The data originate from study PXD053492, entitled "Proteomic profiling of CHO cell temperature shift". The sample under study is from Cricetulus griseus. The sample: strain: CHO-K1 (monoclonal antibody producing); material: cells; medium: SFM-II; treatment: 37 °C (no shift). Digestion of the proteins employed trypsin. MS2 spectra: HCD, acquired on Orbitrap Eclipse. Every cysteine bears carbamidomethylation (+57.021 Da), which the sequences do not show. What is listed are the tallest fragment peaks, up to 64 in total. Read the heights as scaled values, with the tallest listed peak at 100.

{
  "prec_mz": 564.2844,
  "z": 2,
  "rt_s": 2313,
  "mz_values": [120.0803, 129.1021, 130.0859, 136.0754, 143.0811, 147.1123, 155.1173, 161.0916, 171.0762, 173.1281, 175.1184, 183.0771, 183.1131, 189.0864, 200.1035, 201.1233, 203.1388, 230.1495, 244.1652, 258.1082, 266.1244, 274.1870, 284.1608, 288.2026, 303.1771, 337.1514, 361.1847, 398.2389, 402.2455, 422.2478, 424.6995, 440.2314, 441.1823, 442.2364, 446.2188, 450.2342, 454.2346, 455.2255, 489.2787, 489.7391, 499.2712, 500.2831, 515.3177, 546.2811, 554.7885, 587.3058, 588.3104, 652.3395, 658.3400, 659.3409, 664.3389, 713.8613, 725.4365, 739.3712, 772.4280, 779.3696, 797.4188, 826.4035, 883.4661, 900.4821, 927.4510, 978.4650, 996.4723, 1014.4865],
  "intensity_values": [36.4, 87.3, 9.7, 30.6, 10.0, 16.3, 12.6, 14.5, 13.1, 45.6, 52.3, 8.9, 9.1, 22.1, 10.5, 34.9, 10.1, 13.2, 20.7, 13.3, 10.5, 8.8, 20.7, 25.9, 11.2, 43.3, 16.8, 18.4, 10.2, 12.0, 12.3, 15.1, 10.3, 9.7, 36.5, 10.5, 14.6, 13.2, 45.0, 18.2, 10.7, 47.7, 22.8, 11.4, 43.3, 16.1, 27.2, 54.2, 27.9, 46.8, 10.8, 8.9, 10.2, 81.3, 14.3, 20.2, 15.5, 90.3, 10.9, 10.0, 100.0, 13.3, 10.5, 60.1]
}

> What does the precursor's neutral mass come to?
Neutral mass: 1126.554 Da; formula: (m/z − 1.00728) × 2.

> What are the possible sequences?
LSTSSYSQVR [99%]

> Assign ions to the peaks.
ion	m/z
y(8)	927.4510
y(7)	826.4035
y(6)	739.3712
y(9)	1014.4865
y(5)	652.3395
y(1)	175.1184
a(2)	173.1281
y(4)	489.2787
b(2)	201.1233
imm. Y	136.0754
internal-ST	189.0864
b(3)-H2O	284.1608
y(6)-H2O++	361.1847
internal-ST-CO	161.0916
y(8)-H2O++	455.2255
internal-ST-H2O	171.0762
y(9)-H2O	996.4723
y(3)	402.2455
b(2)-H2O	183.1131
y(2)	274.1870

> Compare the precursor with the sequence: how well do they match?
The computed m/z is 564.2882; the error is therefore -6.7 ppm.

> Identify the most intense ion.
That peak, m/z 927.4510, is y(8): the last 8 residues (TSSYSQVR), charge 1+.

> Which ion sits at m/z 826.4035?
At m/z 826.4035 the ion is y(7), which denotes the last 7 residues (SSYSQVR), charge 1+.

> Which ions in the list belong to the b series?
b2.